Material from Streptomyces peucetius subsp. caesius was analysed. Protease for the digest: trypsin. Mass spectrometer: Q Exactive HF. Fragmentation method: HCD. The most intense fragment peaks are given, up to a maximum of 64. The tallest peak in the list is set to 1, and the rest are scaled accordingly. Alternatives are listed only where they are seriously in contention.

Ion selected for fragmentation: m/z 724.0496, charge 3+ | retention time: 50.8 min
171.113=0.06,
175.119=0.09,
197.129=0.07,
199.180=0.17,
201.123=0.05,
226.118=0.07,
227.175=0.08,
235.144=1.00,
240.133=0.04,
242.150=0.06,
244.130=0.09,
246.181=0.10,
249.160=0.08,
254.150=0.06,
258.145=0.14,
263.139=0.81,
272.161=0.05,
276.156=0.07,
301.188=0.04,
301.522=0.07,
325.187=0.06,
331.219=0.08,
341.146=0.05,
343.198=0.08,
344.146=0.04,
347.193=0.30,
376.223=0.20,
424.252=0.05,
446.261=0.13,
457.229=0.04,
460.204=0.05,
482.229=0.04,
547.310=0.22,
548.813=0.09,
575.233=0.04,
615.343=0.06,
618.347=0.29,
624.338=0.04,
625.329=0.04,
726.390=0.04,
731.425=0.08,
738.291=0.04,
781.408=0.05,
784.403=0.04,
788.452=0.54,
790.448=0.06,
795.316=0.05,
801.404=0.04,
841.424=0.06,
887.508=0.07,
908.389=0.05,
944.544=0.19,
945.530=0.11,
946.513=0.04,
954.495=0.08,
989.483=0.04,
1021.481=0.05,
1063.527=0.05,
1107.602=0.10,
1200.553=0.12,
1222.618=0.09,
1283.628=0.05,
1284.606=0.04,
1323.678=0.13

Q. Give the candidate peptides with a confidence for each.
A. VYLIDDKTDYGVGLATVAEK [confident]

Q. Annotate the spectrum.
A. 235.144 a2, 263.139 b2, 788.452 y8, 347.193 y3, 618.347 y6, 547.310 y5, 376.223 b3, 944.544 y10, 199.180 LI-CO internal, 258.145 y2-H2O, 446.261 y4, 1323.678 y13, 1107.602 y11, 244.130 DK internal, 227.175 LI internal, 343.198 GLAT internal, 954.495 y18^2+, 731.425 y7, 276.156 y2, 171.113 GL internal, 242.150 GLA internal, 254.150 ATV-H2O internal, 841.424 y16^2+, 201.123 TV internal, 1283.628 b11, 1063.527 b9, 460.204 DDKT internal, 272.161 ATV internal, 457.229 LIDD internal, 726.390 y14^2+, 344.146 IDD internal

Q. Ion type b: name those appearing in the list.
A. b2, b3, b9 and b11.

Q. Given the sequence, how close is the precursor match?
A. Calculated m/z: 724.0474; error: +3.0 ppm.

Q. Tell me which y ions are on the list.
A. y2, y3, y4, y5, y6, y7, y8, y10, y11, y13, y14, y16 and y18.

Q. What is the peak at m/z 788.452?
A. m/z 788.452 represents y8, namely the last 8 residues (GLATVAEK), charge 1+.